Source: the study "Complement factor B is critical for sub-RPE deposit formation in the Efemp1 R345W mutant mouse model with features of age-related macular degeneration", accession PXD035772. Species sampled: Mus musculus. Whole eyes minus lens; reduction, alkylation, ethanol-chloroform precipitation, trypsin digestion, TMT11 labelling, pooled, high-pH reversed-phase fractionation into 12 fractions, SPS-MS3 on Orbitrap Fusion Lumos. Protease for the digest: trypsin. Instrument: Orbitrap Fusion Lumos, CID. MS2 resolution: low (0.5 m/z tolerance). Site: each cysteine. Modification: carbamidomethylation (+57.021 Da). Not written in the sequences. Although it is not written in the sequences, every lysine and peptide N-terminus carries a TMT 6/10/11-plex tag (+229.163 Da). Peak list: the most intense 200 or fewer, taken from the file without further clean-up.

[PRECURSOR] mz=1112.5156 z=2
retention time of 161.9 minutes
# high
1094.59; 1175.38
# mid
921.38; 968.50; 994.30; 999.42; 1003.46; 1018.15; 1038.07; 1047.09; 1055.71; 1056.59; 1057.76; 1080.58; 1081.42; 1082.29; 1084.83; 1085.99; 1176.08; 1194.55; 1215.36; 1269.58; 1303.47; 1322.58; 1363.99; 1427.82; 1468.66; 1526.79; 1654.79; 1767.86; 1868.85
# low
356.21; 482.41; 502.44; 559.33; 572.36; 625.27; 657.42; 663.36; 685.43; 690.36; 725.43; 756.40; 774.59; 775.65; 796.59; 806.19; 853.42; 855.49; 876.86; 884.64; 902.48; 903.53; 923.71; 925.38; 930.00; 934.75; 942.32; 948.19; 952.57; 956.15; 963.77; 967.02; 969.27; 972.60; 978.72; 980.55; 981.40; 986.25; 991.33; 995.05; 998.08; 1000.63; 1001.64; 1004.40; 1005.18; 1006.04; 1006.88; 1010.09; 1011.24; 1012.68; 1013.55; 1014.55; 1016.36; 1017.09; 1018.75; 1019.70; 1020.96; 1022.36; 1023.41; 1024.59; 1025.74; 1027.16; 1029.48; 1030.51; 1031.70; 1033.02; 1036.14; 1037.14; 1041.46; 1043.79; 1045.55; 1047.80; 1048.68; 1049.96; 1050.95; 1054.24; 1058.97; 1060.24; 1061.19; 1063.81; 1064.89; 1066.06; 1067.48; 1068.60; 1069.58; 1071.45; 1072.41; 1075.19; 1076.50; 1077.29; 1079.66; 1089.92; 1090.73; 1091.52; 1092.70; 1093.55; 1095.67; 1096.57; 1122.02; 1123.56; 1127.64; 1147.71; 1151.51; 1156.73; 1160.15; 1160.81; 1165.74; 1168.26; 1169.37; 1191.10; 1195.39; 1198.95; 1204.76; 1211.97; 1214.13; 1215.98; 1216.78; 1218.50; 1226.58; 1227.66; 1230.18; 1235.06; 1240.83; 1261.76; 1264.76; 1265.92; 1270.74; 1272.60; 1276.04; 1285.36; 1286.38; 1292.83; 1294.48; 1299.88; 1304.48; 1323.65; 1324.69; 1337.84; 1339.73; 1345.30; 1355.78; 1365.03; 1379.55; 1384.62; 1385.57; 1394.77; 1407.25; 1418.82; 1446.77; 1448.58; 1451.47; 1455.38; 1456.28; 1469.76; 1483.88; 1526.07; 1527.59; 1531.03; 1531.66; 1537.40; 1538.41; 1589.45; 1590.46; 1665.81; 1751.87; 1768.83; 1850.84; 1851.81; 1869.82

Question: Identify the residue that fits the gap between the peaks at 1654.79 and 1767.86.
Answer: It works out to 113.07, which fits leucine or isoleucine (L/I) (residue mass 113.08).

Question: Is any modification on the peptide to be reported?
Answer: No, there is none to report.

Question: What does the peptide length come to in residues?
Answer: Residue count: 17.

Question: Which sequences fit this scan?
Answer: EAESCDCLQGFQLTHSL (confident)

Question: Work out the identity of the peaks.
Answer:
ion	m/z
y3+	356.21
b3+	559.33
y8+	902.48
b6+	921.38
b7+	1081.42
b8+	1194.55
b8+ M+1	1195.39
b9+	1322.58
b9+ M+1	1323.65
b10+	1379.55
y12+	1418.82
b11+	1526.79
b12+	1654.79
y14+	1665.81
b13+	1767.86
b13+ M+1	1768.83
b14-H2O+	1850.84
b14+	1868.85
b14+ M+1	1869.82

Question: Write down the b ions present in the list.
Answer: b3, b6, b7, b8, b9, b10, b11, b12, b13 and b14.